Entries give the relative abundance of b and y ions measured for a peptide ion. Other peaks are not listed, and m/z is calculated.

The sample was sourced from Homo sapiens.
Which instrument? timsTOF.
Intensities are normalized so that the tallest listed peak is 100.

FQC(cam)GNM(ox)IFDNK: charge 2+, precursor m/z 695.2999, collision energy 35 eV
  {261.1557, 48} "y_2"
  {276.1343, 100} "b_2"
  {376.1827, 39} "y_3"
  {436.1649, 48} "b_3"
  {523.2511, 32} "y_4"
  {636.3351, 66} "y_5"
  {867.3488, 33} "b_7"
  {954.4349, 44} "y_8"
  {1114.4656, 73} "y_9"
  {1129.4441, 35} "b_9"

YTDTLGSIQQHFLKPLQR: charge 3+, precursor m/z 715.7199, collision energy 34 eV
  {265.1183, 29} "b_2"
  {303.1775, 26} "y_2"
  {380.1452, 16} "b_3"
  {481.1929, 21} "b_4"
  {513.3143, 15} "y_4"
  {519.8140, 28} "y_8(2+)"
  {583.8433, 24} "y_9(2+)"
  {594.2770, 26} "b_5"
  {641.4093, 48} "y_5"
  {647.8726, 39} "y_10(2+)"
  {651.2985, 17} "b_6"
  {696.3331, 42} "b_12(2+)"
  {704.4146, 10} "y_11(2+)"
  {738.3304, 22} "b_7"
  {747.9306, 35} "y_12(2+)"
  {754.4934, 25} "y_6"
  {776.4413, 100} "y_13(2+)"
  {816.9227, 27} "b_14(2+)"
  {832.9834, 25} "y_14(2+)"
  {865.4490, 13} "b_15(2+)"
  {883.5072, 22} "y_15(2+)"
  {901.5618, 17} "y_7"
  {941.0207, 23} "y_16(2+)"
  {991.5446, 34} "y_17(2+)"
  {1038.6207, 11} "y_8"
  {1166.6793, 14} "y_9"

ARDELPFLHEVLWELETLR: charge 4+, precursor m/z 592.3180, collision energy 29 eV
  {341.6796, 97} "b_6(2+)"
  {389.2507, 39} "y_3"
  {472.2150, 67} "b_4"
  {518.2933, 78} "y_4"
  {585.2991, 42} "b_5"
  {604.8066, 71} "b_10(2+)"
  {631.3774, 87} "y_5"
  {654.3408, 100} "b_11(2+)"
  {760.4199, 25} "y_6"
  {868.4437, 29} "b_14(2+)"
  {942.5043, 63} "b_8"
  {1208.6058, 38} "b_10"

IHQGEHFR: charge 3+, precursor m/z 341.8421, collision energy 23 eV
  {322.1874, 100} "y_2"
  {379.2088, 78} "b_3"
  {425.2037, 54} "b_7(2+)"
  {455.7176, 69} "y_7(2+)"
  {459.2463, 25} "y_3"
  {565.2729, 43} "b_5"
  {588.2889, 71} "y_4"
  {645.3104, 49} "y_5"
  {773.3689, 79} "y_6"

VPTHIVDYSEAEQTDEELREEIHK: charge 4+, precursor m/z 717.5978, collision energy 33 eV
  {284.1717, 38} "y_2"
  {381.7109, 59} "b_7(2+)"
  {397.2558, 45} "y_3"
  {435.2350, 29} "b_4"
  {462.7667, 40} "y_7(2+)"
  {506.7585, 38} "b_9(2+)"
  {526.2984, 21} "y_4"
  {527.2880, 57} "y_8(2+)"
  {548.3191, 34} "b_5"
  {571.2798, 50} "b_10(2+)"
  {606.7984, 25} "b_11(2+)"
  {647.3875, 20} "b_6"
  {649.3228, 63} "y_10(2+)"
  {671.3197, 45} "b_12(2+)"
  {699.8466, 100} "y_11(2+)"
  {735.3490, 61} "b_13(2+)"
  {762.4145, 53} "b_7"
  {763.8759, 47} "y_12(2+)"
  {828.3972, 85} "y_13(2+)"
  {863.9158, 38} "y_14(2+)"
  {924.5261, 20} "y_7"
  {925.4778, 74} "b_8"
  {928.4371, 32} "y_15(2+)"
  {971.9531, 55} "y_16(2+)"
  {972.4289, 29} "b_17(2+)"
  {1012.5098, 38} "b_9"
  {1053.4847, 16} "y_17(2+)"
  {1053.5687, 24} "y_8"
  {1110.9982, 41} "y_18(2+)"
  {1141.5524, 28} "b_10"
  {1182.6113, 15} "y_9"
  {1212.5895, 25} "b_11"
  {1217.0745, 24} "y_20(2+)"
  {1297.6383, 41} "y_10"
  {1341.6321, 22} "b_12"
  {1469.6907, 20} "b_13"

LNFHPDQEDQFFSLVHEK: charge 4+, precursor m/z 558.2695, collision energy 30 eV
  {413.2143, 79} "y_3"
  {426.7036, 100} "b_7(2+)"
  {430.2372, 70} "y_7(2+)"
  {503.7715, 87} "y_8(2+)"
  {512.2616, 83} "b_4"
  {512.2827, 34} "y_4"
  {548.7383, 80} "b_9(2+)"
  {567.8007, 84} "y_9(2+)"
  {612.7676, 52} "b_10(2+)"
  {625.3142, 60} "y_10(2+)"
  {625.3668, 48} "y_5"
  {712.3988, 83} "y_6"
  {724.3413, 34} "b_6"
  {803.3521, 51} "b_13(2+)"
  {859.4672, 20} "y_7"
  {859.9047, 100} "y_14(2+)"
  {981.4424, 45} "b_8"
  {1006.5356, 25} "y_8"
  {1096.4694, 30} "b_9"
  {1224.5280, 24} "b_10"
  {1371.5964, 76} "b_11"

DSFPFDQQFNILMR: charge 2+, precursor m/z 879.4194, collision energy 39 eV
  {306.1594, 73} "y_2"
  {350.1347, 47} "b_3"
  {419.2435, 71} "y_3"
  {447.1874, 86} "b_4"
  {532.3276, 35} "y_4"
  {646.3705, 29} "y_5"
  {709.2828, 35} "b_6"
  {793.4389, 38} "y_6"
  {837.3414, 18} "b_7"
  {921.4975, 76} "y_7"
  {1049.5560, 35} "y_8"
  {1112.4684, 31} "b_9"
  {1164.5830, 100} "y_9"
  {1311.6514, 29} "y_10"
  {1339.5953, 18} "b_11"
  {1408.7042, 15} "y_11"
  {1555.7726, 14} "y_12"

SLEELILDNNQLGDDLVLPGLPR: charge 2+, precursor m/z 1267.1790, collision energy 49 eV
  {272.1717, 16} "y_2"
  {459.2086, 27} "b_4"
  {539.3300, 100} "y_5"
  {572.2926, 28} "b_5"
  {652.4141, 40} "y_6"
  {685.3767, 23} "b_6"
  {751.4825, 36} "y_7"
  {798.4608, 28} "b_7"
  {864.5665, 17} "y_8"
  {913.4877, 23} "b_8"
  {979.5935, 17} "y_9"
  {1027.5306, 22} "b_9"
  {1141.5735, 13} "b_10"
  {1151.6418, 22} "y_11"
  {1264.7260, 22} "y_12"
  {1269.6321, 21} "b_11"
  {1392.7845, 8} "y_13"
  {1620.8704, 12} "y_15"

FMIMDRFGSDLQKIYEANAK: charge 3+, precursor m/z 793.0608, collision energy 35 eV
  {332.1928, 53} "y_3"
  {403.2299, 78} "y_4"
  {646.8459, 97} "y_11(2+)"
  {785.3812, 70} "b_13(2+)"
  {792.4069, 78} "y_14(2+)"
  {794.3688, 58} "b_6"
  {870.4574, 30} "y_15(2+)"
  {923.4550, 47} "b_15(2+)"
  {987.9763, 52} "b_16(2+)"
  {1023.4948, 83} "b_17(2+)"
  {1064.5735, 100} "y_9"
  {1116.0348, 84} "b_19(2+)"

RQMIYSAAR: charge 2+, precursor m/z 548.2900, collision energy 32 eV
  {285.1670, 28} "b_2"
  {317.1932, 8} "y_3"
  {404.2252, 57} "y_4"
  {416.2075, 31} "b_3"
  {529.2915, 100} "b_4"
  {567.2885, 49} "y_5"
  {680.3726, 19} "y_6"
  {692.3549, 24} "b_5"
  {779.3869, 17} "b_6"
  {811.4131, 50} "y_7"
  {850.4240, 39} "b_7"
  {921.4611, 63} "b_8"
  {939.4717, 44} "y_8"

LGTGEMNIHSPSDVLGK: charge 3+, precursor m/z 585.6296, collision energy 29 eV
  {317.2183, 27} "y_3"
  {458.2245, 30} "b_5"
  {470.2484, 62} "y_9(2+)"
  {583.8118, 37} "y_11(2+)"
  {649.3321, 31} "y_12(2+)"
  {703.3079, 11} "b_7"
  {713.8534, 19} "y_13(2+)"
  {715.3985, 39} "y_7"
  {742.3641, 60} "y_14(2+)"
  {776.3772, 25} "b_15(2+)"
  {792.8879, 40} "y_15(2+)"
  {802.4305, 26} "y_8"
  {816.3920, 14} "b_8"
  {821.3987, 100} "y_16(2+)"
  {939.4894, 12} "y_9"

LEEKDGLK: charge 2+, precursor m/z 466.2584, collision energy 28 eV
  {243.1339, 25} "b_2"
  {260.1969, 20} "y_2"
  {317.2183, 30} "y_3"
  {432.2453, 21} "y_4"
  {500.2715, 11} "b_4"
  {615.2985, 19} "b_5"
  {672.3199, 30} "b_6"
  {689.3828, 61} "y_6"
  {785.4039, 14} "b_7"
  {818.4254, 100} "y_7"